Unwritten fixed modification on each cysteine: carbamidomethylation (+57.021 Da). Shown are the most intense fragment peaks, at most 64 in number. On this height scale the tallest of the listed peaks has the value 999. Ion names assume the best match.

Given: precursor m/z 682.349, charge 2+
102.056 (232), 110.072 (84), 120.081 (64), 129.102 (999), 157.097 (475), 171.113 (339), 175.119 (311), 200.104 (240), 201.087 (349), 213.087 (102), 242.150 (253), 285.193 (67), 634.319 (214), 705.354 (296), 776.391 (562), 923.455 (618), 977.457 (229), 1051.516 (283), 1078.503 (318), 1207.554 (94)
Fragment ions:
  120.081 Imm-F
  171.113 b2
  175.119 y1
  200.104 AQ internal
  242.150 b3
  634.319 y6
  705.354 y7
  776.391 y8
  923.455 y9
  1051.516 y10
Match: LGAAQFAASGTVDR
Confidence: almost certain
PTMs: none | Elemental formula: C58H94N18O20 | Bonds covered: 8 of 13 | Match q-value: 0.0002 | Precursor neutral mass: 1362.683 Da | Order not shown by the fragments: L1-G2, S9-D13

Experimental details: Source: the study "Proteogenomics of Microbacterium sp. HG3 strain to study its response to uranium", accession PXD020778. Sampled organism(s): Microbacterium sp. Enzyme used for proteolysis: trypsin. MS used: Q Exactive HF.